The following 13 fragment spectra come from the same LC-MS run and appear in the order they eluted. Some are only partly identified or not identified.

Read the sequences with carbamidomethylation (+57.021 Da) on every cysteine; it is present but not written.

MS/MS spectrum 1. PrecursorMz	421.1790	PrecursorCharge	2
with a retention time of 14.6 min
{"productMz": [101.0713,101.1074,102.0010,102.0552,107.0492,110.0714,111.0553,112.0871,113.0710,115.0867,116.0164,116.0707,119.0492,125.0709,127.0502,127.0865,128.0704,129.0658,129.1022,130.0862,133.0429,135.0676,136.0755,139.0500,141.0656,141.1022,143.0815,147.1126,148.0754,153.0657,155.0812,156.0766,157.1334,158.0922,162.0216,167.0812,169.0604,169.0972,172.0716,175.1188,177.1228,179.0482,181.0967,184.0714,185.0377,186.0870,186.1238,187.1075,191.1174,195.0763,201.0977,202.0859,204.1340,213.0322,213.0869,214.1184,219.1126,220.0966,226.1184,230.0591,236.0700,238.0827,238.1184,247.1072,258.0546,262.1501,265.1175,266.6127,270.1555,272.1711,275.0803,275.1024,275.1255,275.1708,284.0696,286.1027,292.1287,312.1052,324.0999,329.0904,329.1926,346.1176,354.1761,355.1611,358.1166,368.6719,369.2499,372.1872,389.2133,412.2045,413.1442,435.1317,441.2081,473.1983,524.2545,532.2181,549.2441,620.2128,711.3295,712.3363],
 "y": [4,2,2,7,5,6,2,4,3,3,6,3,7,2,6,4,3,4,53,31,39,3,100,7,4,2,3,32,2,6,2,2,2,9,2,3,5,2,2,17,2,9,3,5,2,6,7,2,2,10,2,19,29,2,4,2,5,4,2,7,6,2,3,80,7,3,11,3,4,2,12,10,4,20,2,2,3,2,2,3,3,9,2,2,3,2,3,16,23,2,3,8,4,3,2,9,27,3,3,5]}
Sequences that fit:
#1 EYCNAGK - fairly confident, 90%
Organism: Brugia malayi
Marked peaks: {"internal AG-28": 101.0713, "Imm-K": 101.1074, "a1": 102.0552, "internal AG": 129.0658, "y1-18": 129.1022, "y1-17": 130.0862, "Imm-C(cam)": 133.0429, "Imm-Y": 136.0755, "y1": 147.1126, "internal NA-28": 158.0922, "internal NA": 186.0870, "y2-18": 186.1238, "y2-17": 187.1075, "y2": 204.1340, "a2": 265.1175, "y5-17^2": 266.6127, "internal CN": 275.0803, "b2-18": 275.1024, "y5^2": 275.1255, "y3": 275.1708, "internal YC": 324.0999, "internal CNA": 346.1176, "y4-17": 372.1872, "y4": 389.2133, "b3-18": 435.1317, "y5-17": 532.2181, "y5": 549.2441, "b5-18": 620.2128}

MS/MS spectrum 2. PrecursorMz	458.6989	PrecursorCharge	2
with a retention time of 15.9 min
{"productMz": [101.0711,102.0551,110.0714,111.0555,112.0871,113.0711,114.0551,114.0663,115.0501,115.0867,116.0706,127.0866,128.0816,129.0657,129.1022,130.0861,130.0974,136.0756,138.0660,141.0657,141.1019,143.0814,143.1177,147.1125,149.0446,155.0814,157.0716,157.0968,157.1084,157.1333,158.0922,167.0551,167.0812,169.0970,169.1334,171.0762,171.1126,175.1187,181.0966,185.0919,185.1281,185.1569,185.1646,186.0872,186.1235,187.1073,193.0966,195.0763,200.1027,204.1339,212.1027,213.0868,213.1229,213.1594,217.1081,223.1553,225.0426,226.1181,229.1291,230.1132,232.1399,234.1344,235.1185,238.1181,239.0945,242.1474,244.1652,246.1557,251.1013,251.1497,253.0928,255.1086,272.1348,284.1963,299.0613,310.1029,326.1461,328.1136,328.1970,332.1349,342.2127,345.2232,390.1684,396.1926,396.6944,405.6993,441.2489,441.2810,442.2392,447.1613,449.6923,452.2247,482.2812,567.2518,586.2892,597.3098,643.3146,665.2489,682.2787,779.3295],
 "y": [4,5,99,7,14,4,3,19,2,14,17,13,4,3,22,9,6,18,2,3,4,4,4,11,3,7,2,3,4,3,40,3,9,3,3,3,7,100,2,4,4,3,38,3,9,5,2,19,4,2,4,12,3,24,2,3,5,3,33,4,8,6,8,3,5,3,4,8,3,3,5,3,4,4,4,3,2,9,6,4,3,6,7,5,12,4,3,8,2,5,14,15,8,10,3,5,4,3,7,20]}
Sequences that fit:
#1 HPDDYNR - leaning, 80%
#2 another sequence or form - doubtful, 20%
Marked peaks: {"Imm-H": 110.0714, "Imm-R-17": 112.0871, "Imm-Y": 136.0756, "y1-18": 157.1084, "y1-17": 158.0922, "y1": 175.1187, "b2-18": 217.1081, "b2": 235.1185, "y2-17": 272.1348, "internal PDD": 328.1136, "b3-18": 332.1349, "y6^2": 390.1684, "b4-18": 447.1613, "p-18^2": 449.6923, "y3": 452.2247, "y4": 567.2518, "y5-17": 665.2489, "y5": 682.2787, "y6": 779.3295}

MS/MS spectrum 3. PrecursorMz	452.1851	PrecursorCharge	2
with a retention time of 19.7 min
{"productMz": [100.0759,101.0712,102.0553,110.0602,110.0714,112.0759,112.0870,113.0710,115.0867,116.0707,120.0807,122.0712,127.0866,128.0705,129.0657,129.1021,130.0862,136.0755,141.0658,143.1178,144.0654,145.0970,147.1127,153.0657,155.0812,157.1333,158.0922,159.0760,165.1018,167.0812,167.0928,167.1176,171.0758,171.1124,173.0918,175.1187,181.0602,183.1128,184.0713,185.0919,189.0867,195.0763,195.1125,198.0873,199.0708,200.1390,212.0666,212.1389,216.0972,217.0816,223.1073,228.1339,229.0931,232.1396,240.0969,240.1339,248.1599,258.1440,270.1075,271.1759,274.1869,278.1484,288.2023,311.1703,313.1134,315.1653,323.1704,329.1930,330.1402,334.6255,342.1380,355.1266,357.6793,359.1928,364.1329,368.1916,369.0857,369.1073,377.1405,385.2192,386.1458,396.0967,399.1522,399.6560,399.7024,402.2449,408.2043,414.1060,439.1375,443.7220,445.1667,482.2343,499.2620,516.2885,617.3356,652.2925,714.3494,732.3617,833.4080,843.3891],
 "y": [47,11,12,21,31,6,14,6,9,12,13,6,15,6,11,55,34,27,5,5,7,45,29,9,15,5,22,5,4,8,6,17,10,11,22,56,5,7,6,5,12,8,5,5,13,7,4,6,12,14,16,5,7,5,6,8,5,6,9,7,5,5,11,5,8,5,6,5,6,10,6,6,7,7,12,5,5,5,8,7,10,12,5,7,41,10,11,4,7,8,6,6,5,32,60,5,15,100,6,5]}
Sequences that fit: not identified

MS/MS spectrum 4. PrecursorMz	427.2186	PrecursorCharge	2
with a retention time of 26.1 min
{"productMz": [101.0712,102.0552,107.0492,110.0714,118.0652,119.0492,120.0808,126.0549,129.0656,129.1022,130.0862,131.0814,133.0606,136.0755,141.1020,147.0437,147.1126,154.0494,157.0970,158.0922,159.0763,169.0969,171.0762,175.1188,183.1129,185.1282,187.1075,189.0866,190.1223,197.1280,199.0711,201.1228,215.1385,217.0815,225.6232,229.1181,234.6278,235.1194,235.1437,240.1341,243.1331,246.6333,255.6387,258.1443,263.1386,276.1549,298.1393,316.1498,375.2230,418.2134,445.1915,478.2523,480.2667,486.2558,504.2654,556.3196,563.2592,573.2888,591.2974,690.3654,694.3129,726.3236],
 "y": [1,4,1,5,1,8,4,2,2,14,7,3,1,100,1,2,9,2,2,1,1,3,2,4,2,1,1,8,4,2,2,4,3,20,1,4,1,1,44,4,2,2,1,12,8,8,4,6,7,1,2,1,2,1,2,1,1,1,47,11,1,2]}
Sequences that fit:
#1 YVSEVEK - confident, 98%
Organism: Brugia malayi
Marked peaks: {"Imm-E": 102.0552, "y1-18": 129.1022, "y1-17": 130.0862, "Imm-Y": 136.0755, "y1": 147.1126, "internal VS-18": 169.0969, "internal VS": 187.1075, "internal SE-28": 189.0866, "internal SE-18": 199.0711, "internal EV-28": 201.1228, "internal SE": 217.0815, "internal EV": 229.1181, "a2": 235.1437, "y2-18": 258.1443, "b2": 263.1386, "y2": 276.1549, "internal VSE-18": 298.1393, "internal VSE": 316.1498, "y3": 375.2230, "p-18^2": 418.2134, "internal SEVE": 445.1915, "y4-18": 486.2558, "y4": 504.2654, "y5-18": 573.2888, "y5": 591.2974, "y6": 690.3654}

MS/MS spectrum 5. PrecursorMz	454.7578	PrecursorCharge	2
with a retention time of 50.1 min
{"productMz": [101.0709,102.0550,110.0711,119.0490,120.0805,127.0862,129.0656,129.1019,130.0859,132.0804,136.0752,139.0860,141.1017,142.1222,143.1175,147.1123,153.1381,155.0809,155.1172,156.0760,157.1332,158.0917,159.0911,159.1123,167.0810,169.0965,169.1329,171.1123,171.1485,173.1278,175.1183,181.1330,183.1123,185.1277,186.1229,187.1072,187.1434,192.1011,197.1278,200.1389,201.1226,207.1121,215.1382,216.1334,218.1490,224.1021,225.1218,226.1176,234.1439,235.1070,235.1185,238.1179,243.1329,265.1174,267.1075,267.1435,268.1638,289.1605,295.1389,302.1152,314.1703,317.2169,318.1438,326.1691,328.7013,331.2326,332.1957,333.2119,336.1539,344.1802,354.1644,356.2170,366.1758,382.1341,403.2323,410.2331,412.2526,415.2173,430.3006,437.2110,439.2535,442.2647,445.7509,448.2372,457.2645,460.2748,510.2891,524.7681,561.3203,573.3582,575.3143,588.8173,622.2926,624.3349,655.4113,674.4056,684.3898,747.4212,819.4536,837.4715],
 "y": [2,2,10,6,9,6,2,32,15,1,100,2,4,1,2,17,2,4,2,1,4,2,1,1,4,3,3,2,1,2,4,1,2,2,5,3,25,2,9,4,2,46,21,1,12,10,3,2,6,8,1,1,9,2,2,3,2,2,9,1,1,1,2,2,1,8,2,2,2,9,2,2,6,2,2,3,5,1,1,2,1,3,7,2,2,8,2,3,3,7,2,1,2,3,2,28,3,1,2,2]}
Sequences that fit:
#1 AYTIELAK - confident, 99%
Organism: Brugia malayi
Marked peaks: {"Imm-E": 102.0550, "y1-18": 129.1019, "y1-17": 130.0859, "Imm-Y": 136.0752, "y1": 147.1123, "internal LA-28": 157.1332, "internal LA": 185.1277, "internal TI-28": 187.1434, "internal TI-18": 197.1278, "y2-18": 200.1389, "y2-17": 201.1226, "a2": 207.1121, "internal TI": 215.1382, "y2": 218.1490, "internal IE-18": 225.1218, "b2": 235.1070, "internal IE": 243.1329, "internal YT": 265.1174, "internal ELA": 314.1703, "b3-18": 318.1438, "internal TIE-18": 326.1691, "y6-18^2": 328.7013, "y3": 331.2326, "b3": 336.1539, "internal TIE": 344.1802, "internal IEL": 356.2170, "y7-18^2": 410.2331, "y4-18": 442.2647, "p-18^2": 445.7509, "internal TIEL": 457.2645, "y4": 460.2748, "y5": 573.3582, "y6": 674.4056, "y7-18": 819.4536, "y7": 837.4715}

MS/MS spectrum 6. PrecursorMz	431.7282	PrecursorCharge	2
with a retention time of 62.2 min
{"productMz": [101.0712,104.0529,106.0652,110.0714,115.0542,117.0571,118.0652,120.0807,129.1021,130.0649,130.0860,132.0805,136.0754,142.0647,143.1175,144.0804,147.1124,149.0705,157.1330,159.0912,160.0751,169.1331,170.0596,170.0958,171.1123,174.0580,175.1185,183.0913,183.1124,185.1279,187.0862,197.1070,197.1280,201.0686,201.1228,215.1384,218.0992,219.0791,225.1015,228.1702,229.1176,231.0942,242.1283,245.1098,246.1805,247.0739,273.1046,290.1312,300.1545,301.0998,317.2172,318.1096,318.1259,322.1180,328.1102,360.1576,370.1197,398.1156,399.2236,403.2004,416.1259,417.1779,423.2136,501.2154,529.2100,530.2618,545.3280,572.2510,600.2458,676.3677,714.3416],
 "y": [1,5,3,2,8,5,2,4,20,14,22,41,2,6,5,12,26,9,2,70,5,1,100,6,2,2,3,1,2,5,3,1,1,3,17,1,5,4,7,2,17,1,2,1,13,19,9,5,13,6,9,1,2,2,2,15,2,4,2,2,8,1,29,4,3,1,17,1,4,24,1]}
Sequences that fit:
#1 WMDLAVK - fairly confident, 85%
#2 another sequence or form - doubtful, 15%
Organism: Brugia malayi
Marked peaks: {"Imm-M": 104.0529, "y1-18": 129.1021, "y1-17": 130.0860, "y1": 147.1124, "Imm-W": 159.0912, "y2-18": 228.1702, "y2": 246.1805, "a2": 290.1312, "internal DLA": 300.1545, "y3": 317.2172, "b2": 318.1259, "internal MDL": 360.1576, "internal DLAV": 399.2236, "p-17^2": 423.2136, "y5": 545.3280, "y6": 676.3677}

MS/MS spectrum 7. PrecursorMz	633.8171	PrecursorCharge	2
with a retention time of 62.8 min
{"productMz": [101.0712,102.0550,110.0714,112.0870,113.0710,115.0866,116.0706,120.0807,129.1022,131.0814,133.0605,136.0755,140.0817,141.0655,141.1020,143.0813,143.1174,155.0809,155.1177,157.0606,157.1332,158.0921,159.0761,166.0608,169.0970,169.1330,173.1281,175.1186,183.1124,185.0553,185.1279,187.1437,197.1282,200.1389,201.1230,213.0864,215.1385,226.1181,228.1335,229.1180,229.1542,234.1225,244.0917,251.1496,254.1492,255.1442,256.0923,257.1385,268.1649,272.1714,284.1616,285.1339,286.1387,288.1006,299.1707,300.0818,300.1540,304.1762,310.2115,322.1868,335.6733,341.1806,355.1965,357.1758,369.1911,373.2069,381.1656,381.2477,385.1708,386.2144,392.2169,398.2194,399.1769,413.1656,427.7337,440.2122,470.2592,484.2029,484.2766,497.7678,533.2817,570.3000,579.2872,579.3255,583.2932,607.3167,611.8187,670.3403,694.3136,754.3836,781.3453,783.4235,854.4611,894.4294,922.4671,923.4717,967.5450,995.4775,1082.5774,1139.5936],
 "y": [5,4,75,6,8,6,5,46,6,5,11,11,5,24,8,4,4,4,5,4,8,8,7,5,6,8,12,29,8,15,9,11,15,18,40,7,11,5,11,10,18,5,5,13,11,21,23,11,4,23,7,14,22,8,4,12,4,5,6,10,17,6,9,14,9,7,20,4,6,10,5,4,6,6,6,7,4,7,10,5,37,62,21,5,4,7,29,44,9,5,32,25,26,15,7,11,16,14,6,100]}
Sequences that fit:
#1 ASLTLSDGAFER - fairly confident, 90%
Organism: Brugia malayi
Marked peaks: {"Imm-E": 102.0550, "Imm-R-17": 112.0870, "Imm-F": 120.0807, "a2": 131.0814, "b2-18": 141.0655, "y1-17": 158.0921, "b2": 159.0761, "y1": 175.1186, "internal DGA": 244.0917, "b3-18": 254.1492, "b4-18": 355.1965, "b4": 373.2069, "y5": 579.2872, "b7-18": 670.3403, "y6": 694.3136, "y7": 781.3453, "y8": 894.4294, "y9": 995.4775}

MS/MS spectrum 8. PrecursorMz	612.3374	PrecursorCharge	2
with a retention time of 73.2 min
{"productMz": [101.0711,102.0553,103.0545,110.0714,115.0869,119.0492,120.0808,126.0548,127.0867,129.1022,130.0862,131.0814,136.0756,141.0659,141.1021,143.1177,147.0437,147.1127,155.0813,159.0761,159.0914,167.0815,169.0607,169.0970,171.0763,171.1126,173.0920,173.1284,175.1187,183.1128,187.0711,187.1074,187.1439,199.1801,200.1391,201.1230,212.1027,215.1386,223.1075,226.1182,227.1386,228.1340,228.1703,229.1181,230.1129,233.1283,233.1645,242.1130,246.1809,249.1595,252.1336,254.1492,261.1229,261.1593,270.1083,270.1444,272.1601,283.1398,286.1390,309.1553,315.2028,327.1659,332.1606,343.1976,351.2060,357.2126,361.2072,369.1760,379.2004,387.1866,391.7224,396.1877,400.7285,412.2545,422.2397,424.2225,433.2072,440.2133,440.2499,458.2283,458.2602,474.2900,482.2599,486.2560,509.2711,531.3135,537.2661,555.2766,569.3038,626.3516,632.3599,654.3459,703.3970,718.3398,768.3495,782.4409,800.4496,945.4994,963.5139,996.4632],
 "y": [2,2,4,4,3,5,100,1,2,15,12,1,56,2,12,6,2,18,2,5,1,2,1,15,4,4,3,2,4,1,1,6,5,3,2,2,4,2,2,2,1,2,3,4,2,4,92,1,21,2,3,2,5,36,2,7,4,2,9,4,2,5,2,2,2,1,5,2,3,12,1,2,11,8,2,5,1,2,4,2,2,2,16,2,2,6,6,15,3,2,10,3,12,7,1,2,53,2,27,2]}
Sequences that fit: not identified

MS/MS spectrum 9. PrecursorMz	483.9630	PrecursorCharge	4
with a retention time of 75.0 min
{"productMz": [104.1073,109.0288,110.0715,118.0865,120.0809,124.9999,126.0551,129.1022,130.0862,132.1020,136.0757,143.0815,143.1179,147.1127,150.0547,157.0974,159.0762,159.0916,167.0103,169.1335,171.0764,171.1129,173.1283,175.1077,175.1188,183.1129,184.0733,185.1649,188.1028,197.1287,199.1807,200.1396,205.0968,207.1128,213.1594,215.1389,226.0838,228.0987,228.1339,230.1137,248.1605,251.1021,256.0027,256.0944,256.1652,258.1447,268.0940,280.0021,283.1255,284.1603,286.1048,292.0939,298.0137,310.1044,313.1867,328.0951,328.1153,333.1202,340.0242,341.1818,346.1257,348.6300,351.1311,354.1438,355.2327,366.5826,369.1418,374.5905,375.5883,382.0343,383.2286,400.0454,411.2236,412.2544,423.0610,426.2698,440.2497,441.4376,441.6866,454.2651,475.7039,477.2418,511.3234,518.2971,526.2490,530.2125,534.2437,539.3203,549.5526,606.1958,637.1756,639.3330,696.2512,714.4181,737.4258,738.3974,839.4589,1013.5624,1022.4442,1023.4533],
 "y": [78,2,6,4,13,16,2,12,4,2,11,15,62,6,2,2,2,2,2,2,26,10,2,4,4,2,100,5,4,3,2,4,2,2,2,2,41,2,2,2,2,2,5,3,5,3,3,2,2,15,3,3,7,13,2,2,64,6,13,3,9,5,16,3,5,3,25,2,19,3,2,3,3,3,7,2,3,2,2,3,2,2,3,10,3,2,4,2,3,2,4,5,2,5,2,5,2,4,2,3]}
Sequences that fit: no peptide assigned

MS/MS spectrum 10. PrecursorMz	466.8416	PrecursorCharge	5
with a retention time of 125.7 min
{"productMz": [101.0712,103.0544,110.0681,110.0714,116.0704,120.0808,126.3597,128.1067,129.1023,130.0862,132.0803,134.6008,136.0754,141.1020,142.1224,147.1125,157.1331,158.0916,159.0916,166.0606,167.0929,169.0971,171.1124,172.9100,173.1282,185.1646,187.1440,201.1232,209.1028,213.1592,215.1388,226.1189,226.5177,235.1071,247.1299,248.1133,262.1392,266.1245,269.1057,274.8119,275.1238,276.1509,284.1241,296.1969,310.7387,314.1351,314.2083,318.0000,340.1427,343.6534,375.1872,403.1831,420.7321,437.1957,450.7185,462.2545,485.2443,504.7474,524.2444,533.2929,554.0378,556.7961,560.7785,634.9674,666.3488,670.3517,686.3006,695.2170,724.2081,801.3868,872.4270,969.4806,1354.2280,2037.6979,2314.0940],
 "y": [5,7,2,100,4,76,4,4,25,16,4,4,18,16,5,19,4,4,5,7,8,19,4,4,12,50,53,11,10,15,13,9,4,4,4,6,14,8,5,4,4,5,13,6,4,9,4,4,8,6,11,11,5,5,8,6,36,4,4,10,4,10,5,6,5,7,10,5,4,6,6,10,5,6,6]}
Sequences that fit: unassigned

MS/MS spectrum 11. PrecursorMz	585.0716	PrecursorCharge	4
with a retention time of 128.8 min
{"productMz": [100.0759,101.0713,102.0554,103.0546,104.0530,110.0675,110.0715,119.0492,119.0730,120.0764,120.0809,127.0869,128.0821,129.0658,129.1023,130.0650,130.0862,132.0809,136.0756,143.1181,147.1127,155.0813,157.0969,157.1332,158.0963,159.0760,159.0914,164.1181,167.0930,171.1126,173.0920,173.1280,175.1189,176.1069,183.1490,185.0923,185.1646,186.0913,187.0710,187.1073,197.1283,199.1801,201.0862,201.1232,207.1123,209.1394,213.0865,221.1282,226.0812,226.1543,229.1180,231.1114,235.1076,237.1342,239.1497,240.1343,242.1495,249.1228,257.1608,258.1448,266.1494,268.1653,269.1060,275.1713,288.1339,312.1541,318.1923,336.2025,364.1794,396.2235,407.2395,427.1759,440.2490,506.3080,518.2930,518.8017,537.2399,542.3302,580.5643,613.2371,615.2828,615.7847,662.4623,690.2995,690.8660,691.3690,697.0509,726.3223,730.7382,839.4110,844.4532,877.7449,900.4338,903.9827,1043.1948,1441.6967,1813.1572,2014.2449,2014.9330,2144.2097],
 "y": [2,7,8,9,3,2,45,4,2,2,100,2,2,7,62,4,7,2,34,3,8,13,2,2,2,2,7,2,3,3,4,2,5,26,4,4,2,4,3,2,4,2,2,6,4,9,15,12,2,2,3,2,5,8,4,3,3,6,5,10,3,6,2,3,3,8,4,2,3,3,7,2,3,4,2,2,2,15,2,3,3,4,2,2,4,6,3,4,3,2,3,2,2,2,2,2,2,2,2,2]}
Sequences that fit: unknown

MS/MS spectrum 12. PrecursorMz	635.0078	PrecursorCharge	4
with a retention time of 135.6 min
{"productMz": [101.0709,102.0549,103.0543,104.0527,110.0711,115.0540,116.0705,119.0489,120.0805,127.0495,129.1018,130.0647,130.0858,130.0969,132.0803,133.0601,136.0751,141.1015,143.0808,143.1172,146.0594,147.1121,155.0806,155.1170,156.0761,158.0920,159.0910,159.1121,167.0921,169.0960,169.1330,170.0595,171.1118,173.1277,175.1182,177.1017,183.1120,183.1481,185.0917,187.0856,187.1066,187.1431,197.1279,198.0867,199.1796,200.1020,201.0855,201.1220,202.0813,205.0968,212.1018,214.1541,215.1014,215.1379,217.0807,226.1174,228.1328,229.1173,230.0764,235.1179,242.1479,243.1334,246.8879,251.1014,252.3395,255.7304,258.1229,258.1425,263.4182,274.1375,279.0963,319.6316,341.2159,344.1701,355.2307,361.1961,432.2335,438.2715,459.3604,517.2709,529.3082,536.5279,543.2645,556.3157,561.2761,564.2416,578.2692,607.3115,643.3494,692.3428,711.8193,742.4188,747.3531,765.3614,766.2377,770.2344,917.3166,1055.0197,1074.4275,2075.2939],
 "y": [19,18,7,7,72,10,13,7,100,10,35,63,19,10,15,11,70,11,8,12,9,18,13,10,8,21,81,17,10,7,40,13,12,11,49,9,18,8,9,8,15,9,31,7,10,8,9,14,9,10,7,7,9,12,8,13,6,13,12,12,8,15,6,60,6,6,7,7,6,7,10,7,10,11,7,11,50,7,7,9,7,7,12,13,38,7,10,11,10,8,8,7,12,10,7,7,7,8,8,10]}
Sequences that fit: unassigned

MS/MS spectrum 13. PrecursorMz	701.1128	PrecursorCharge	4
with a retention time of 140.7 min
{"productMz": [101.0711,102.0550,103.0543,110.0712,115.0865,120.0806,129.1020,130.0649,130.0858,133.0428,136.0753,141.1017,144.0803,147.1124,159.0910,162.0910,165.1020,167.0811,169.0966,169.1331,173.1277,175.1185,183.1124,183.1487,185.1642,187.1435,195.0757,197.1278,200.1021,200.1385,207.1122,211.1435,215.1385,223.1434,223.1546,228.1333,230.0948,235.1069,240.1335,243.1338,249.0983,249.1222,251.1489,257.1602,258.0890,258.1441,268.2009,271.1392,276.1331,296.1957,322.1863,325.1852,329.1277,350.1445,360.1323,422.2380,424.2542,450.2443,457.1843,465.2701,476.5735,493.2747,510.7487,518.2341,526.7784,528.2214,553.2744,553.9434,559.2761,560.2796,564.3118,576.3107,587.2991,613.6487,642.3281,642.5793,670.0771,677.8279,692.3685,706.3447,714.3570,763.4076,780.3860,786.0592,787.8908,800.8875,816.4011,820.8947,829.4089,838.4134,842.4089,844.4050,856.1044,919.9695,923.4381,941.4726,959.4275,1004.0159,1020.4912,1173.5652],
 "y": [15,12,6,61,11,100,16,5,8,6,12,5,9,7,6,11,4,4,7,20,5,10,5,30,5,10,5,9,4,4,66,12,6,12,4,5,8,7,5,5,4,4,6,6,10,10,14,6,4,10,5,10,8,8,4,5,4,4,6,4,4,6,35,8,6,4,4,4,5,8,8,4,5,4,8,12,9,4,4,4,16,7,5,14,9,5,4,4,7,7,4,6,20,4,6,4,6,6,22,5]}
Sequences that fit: unidentified

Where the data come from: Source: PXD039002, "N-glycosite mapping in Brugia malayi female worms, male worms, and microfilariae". Organism of origin: Brugia malayi. Sample conditions: material: microfilariae; time: microfilariae; treatment: PNGase F deglycosylation in 18O water; extract: total tryptic peptides (no enrichment). Protease: trypsin. The instrument was Q Exactive, and the fragmentation method was HCD.